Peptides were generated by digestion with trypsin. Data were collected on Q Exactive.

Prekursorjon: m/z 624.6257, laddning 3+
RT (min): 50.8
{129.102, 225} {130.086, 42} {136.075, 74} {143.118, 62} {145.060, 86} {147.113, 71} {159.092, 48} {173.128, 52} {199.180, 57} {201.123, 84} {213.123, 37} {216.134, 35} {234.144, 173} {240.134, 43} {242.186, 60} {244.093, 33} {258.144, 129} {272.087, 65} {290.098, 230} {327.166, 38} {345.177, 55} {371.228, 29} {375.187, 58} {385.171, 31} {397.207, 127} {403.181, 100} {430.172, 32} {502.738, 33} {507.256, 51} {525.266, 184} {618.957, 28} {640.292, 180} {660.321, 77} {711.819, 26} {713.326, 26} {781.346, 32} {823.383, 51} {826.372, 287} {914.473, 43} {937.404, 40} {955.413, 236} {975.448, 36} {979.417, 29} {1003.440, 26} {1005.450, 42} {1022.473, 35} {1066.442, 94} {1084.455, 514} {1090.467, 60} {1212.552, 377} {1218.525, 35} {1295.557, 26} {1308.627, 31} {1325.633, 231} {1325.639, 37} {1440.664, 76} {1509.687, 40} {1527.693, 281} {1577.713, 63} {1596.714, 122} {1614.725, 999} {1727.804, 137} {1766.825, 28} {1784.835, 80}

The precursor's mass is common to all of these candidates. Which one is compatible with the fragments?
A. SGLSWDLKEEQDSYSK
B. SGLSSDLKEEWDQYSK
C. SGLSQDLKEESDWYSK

Choose B, SGLSSDLKEEWDQYSK.

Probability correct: 99%
Annotation: 1614.725 -> y13, 1084.455 -> y8, 1212.552 -> y9, 826.372 -> y6, 1527.693 -> y12, 955.413 -> y7, 290.098 -> internal-SSD, 129.102 -> y1-H2O, 525.266 -> y4, 640.292 -> y5, 234.144 -> y2, 1727.804 -> y14, 258.144 -> b3, 397.207 -> y3, 1596.714 -> y13-H2O, 403.181 -> internal-LSSD, 1066.442 -> y8-H2O, 145.060 -> b2, 201.123 -> internal-LS, 1784.835 -> y15, 660.321 -> b7, 1440.664 -> y11, 136.075 -> imm. Y, 147.113 -> y1, 272.087 -> internal-SSD-H2O, 242.186 -> internal-LK, 345.177 -> b4, 173.128 -> internal-LS-CO, 507.256 -> y4-H2O, 159.092 -> imm. W, 240.134 -> b3-H2O, 130.086 -> y1-NH3, 1509.687 -> y12-H2O, 937.404 -> y7-H2O, 327.166 -> b4-H2O, 1325.639 -> y10, 216.134 -> y2-H2O, 244.093 -> internal-DQ, 430.172 -> internal-WDQ, 371.228 -> internal-LKE, 1766.825 -> y15-H2O